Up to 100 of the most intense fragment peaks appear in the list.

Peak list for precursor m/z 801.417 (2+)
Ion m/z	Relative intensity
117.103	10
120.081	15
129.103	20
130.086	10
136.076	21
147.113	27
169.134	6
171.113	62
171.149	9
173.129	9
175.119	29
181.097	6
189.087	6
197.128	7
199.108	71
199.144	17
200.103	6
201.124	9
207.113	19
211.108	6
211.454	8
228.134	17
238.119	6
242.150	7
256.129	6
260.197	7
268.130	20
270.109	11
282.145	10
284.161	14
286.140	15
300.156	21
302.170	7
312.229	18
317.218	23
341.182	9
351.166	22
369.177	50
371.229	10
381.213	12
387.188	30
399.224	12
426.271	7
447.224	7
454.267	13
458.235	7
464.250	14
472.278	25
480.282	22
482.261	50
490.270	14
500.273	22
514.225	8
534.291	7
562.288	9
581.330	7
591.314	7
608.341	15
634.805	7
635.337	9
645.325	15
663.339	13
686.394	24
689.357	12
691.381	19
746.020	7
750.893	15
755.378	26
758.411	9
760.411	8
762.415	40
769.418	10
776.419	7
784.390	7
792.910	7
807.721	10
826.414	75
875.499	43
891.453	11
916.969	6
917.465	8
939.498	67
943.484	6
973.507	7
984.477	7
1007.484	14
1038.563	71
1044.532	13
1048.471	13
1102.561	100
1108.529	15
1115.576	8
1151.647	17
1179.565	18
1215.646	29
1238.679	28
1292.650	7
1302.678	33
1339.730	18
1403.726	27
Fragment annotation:
m/z 129.10: y1-H2O
m/z 130.09: y1-NH3
m/z 136.08: imm. Y
m/z 147.11: y1
m/z 171.11: a2
m/z 173.13: int(SL-CO)
m/z 181.10: b2-H2O
m/z 189.09: int(TS)
m/z 199.11: b2
m/z 201.12: int(SL)
m/z 260.20: y2
m/z 268.13: int(PTS-H2O)
m/z 282.15: b3-H2O
m/z 284.16: int(TSL-H2O)
m/z 286.14: int(PTS)
m/z 300.16: b3
m/z 302.17: int(TSL)
m/z 317.22: y3
m/z 369.18: b4-H2O
m/z 387.19: b4
m/z 399.22: int(PTSL)
m/z 472.28: a5
m/z 480.28: y4
m/z 482.26: b5-H2O
m/z 500.27: b5
m/z 562.29: int(PTSLY)
m/z 591.31: y5-NH3
m/z 608.34: y5
m/z 635.34: a6
m/z 645.33: b6-H2O
m/z 663.34: b6
m/z 691.38: y6-CH4SO
m/z 750.89: y13 2+
m/z 755.38: y6
m/z 758.41: b7-H2O
m/z 762.42: y7-CH4SO
m/z 769.42: p-CH4SO 2+
m/z 776.42: b7
m/z 792.91: p-NH3 2+
m/z 826.41: y7
m/z 875.50: y8-CH4SO
m/z 939.50: y8
m/z 1038.56: y9-CH4SO
m/z 1102.56: y9
m/z 1151.65: y10-CH4SO
m/z 1215.65: y10
m/z 1238.68: y11-CH4SO
m/z 1302.68: y11
m/z 1339.73: y12-CH4SO
m/z 1403.73: y12
Best match: TPTSLYLAM(ox)QYGLK
Reliability: confident
Other candidates: none
PTMs: oxidation on M9
Calculated monoisotopic mass: 1600.8171 Da
Backbone bonds with an ion: 13 of 13
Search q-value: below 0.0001
Protein: Putative phosphoenolpyruvate synthase regulatory protein (H16_A2039, Q0KA32)
Organism: Cupriavidus necator
Stretches of unproven order: none

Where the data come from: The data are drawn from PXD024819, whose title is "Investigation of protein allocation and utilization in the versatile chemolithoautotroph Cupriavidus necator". This one is from Cupriavidus necator H16. The sample: strain: H16 (DSM 428); genome: GCA_000009285.2; material: whole cells; setting: chemostat steady state; medium: minimal medium, ammonium limitation (fructose carbon source); dilution rate: 0.25 per hour. Protein cleavage by trypsin. Instrument and fragmentation method: Q Exactive HF, HCD.